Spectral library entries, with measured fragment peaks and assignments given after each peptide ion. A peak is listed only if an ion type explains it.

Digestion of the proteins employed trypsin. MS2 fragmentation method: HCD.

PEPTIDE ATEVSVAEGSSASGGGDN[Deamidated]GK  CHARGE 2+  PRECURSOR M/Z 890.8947
129.103 : 51% y1-H2O
130.087 : 7% y1-NH3
145.098 : 8% a2
147.113 : 12% y1
155.082 : 32% b2-H2O
173.093 : 24% b2
187.109 : 13% y2-NH3
201.125 : 10% int. EV-CO
204.136 : 30% y2
213.088 : 8% int. TE-H2O
229.119 : 8% int. EV
231.099 : 16% int. TE
240.136 : 13% int. SVA-H2O
258.111 : 6% int. AEG
258.145 : 10% int. SVA
284.125 : 83% b3-H2O
302.136 : 56% b3
312.157 : 6% int. TEV-H2O
319.162 : 30% y3
330.167 : 9% int. TEV
345.142 : 13% int. AEGS
373.210 : 10% a4
383.195 : 8% b4-H2O
387.188 : 7% int. SVAE
401.208 : 20% b4
470.226 : 50% b5-H2O
488.236 : 18% b5
491.211 : 13% y5
548.233 : 18% y6
569.296 : 19% b6-H2O
605.255 : 33% y7
640.333 : 8% b7-H2O
692.290 : 48% y8
763.325 : 24% y9
937.396 : 23% y11
976.402 : 9% y12-H2O
994.412 : 95% y12
1105.448 : 16% y13-H2O
1123.455 : 56% y13
1176.484 : 17% y14-H2O
1194.492 : 100% y14
1293.569 : 25% y15
1362.573 : 10% y16-H2O
1380.597 : 51% y16
1479.661 : 9% y17
Confidence: 99%

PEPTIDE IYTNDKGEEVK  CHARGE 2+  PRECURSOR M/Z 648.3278
129.103 : 40% y1-H2O
130.087 : 27% y1-NH3
136.076 : 100% immonium Y
147.113 : 50% y1
187.072 : 2% int. GE
216.099 : 5% int. TN
228.172 : 3% y2-H2O
230.078 : 2% int. ND
237.124 : 7% int. YT-CO
244.130 : 4% int. DK
246.182 : 31% y2
249.161 : 90% a2
265.120 : 8% int. YT
277.156 : 26% b2
316.116 : 5% int. GEE
331.126 : 7% int. TND
357.216 : 4% y3-H2O
358.170 : 2% int. NDK
375.226 : 4% y3
378.204 : 4% b3
415.185 : 4% int. GEEV
444.208 : 4% int. KGEE
451.218 : 2% y8-NH3 2+
459.732 : 6% y8 2+
494.189 : 4% int. YTND
501.251 : 6% y9-H2O 2+
504.267 : 4% y4
510.256 : 29% y9 2+
543.277 : 7% y5-H2O
561.290 : 24% y5
582.782 : 9% y10-H2O 2+
591.788 : 34% y10 2+
607.274 : 3% b5
639.326 : 6% precursor-H2O 2+
689.386 : 23% y6
804.412 : 17% y7
900.439 : 2% y8-H2O
901.431 : 6% y8-NH3
918.455 : 26% y8
921.429 : 3% b8
1001.488 : 6% y9-H2O
1002.483 : 9% y9-NH3
1019.504 : 67% y9
1032.465 : 3% b9-H2O
1033.452 : 2% b9-NH3
1050.478 : 8% b9
1149.544 : 2% b10
1164.548 : 4% y10-H2O
1165.553 : 4% y10-H2O 13C
1182.569 : 18% y10
Confidence: 99%